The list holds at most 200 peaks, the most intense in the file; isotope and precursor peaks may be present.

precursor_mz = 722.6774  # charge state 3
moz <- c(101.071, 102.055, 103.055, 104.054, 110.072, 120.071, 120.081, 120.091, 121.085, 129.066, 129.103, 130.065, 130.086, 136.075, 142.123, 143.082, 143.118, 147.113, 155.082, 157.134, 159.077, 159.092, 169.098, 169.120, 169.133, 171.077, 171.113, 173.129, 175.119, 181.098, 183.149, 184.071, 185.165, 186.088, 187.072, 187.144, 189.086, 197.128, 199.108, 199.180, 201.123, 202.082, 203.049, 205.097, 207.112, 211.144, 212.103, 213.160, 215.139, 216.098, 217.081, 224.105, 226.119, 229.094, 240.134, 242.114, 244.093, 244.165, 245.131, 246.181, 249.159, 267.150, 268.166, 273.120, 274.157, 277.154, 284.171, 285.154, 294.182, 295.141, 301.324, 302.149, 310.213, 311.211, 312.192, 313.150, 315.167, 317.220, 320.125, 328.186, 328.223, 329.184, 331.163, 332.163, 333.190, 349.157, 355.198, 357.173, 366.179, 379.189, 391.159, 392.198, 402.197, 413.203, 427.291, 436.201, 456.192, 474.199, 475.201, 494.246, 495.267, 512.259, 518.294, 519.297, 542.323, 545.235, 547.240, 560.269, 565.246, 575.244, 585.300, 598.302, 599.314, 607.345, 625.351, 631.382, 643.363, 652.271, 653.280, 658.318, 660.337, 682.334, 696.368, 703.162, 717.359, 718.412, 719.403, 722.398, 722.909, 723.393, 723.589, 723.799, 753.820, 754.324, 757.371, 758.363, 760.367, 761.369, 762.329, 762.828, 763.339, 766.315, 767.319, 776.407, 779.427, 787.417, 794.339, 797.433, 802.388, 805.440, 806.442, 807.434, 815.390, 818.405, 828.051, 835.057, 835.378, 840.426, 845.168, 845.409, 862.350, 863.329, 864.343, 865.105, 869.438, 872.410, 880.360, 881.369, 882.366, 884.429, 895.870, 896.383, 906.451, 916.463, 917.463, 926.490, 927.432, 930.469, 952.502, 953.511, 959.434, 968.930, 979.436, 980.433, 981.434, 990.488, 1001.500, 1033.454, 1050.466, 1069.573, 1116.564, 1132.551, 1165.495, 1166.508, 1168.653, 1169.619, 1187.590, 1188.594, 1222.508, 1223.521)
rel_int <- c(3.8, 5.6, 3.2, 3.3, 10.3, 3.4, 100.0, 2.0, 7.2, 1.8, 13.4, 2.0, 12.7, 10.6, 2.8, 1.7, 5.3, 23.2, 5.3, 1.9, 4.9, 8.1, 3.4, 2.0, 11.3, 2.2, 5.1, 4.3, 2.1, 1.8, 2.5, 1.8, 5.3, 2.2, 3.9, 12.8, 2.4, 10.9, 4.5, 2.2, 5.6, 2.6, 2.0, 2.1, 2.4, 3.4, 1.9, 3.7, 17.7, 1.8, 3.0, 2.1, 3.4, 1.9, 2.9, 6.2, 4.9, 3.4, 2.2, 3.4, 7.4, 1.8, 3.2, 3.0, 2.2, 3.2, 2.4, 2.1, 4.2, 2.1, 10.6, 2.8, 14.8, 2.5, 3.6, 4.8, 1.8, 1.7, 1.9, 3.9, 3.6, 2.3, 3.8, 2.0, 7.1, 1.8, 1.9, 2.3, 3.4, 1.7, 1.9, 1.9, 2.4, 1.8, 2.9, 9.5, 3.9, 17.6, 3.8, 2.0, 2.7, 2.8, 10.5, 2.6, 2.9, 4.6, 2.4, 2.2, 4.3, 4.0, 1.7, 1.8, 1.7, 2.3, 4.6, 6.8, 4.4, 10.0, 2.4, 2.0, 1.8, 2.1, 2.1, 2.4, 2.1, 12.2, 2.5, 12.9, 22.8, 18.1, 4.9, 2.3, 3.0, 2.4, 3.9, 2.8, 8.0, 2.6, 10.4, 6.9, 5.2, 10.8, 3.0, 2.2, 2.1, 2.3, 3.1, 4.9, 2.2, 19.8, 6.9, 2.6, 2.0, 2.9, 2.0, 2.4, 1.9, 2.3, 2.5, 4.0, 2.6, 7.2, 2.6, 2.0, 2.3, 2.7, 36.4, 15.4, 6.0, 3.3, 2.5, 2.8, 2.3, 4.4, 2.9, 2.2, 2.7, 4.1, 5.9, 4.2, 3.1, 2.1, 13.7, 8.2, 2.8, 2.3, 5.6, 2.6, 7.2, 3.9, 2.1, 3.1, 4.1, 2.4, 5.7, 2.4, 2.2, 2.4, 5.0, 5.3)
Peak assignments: 102.055 (Imm-E), 120.081 (Imm-F), 121.085 (Imm-F M+1), 129.103 (y1-H2O+), 130.086 (y1-NH3+), 143.118 (int AV-CO), 147.113 (y1+), 155.082 (int PG), 159.077 (int DA-CO), 159.092 (Imm-W), 171.113 (int AV), 181.098 (int TP-H2O), 184.071 (int NS-H2O), 185.165 (int IV-CO), 187.072 (int DA), 187.144 (a2+), 189.086 (int DT-CO), 197.128 (b2-H2O+), 199.108 (int TP), 202.082 (int NS), 205.097 (int GF), 213.160 (int IV), 215.139 (b2+), 217.081 (int DT), 229.094 (int NN), 244.093 (int GDA), 285.154 (int AVN), 302.149 (int PGF), 310.213 (b3-H2O+), 320.125 (int FGD), 328.186 (int IVD), 328.223 (b3+), 333.190 (y2+), 391.159 (int FGDA), 413.203 (int VDTP), 427.291 (b4+), 436.201 (y3+), 474.199 (int PGFGD), 475.201 (int PGFGD M+1), 542.323 (b5+), 545.235 (int PGFGDA), 547.240 (y4-H2O+), 565.246 (y4+), 625.351 (b6-H2O+), 643.363 (b6+), 652.271 (y5+), 653.280 (y5+ M+1), 753.820 (y14-NH3++), 754.324 (y14-NH3++ M+1), 762.329 (y14++), 762.828 (y14++ M+1), 766.315 (y6+), 767.319 (y6+ M+1), 779.427 (b8-H2O+), 797.433 (b8+), 862.350 (y7-H2O+), 863.329 (y7-NH3+), 880.360 (y7+), 881.369 (y7+ M+1), 882.366 (y7+ M+2), 926.490 (b9-H2O+), 979.436 (y8+), 980.433 (y8+ M+1), 981.434 (y8+ M+2), 1033.454 (y9-NH3+), 1050.466 (y9+), 1116.564 (b11+), 1165.495 (y10+), 1166.508 (y10+ M+1), 1187.590 (b12+), 1188.594 (b12+ M+1), 1222.508 (y11+), 1223.521 (y11+ M+1)
Rank 1: LTIVDTPGFGDAVNNSECWK
Match probability: 0.99
Alternatives: -
PTMs: none
Monoisotopic mass: 2165.0099 Da
Bonds covered: 17 of 19
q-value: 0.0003
Measured neutral mass: 2165.010 Da

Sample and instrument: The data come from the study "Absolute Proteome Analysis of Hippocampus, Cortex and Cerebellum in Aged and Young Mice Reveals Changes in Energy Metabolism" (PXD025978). Taxonomy: Mus musculus. Sample conditions: strain: C57BL/10J; extract: SDS lysate, MED FASP LysC and trypsin digest. Protease used: trypsin. Instrument used: Q Exactive HF. Fragmentation used: HCD.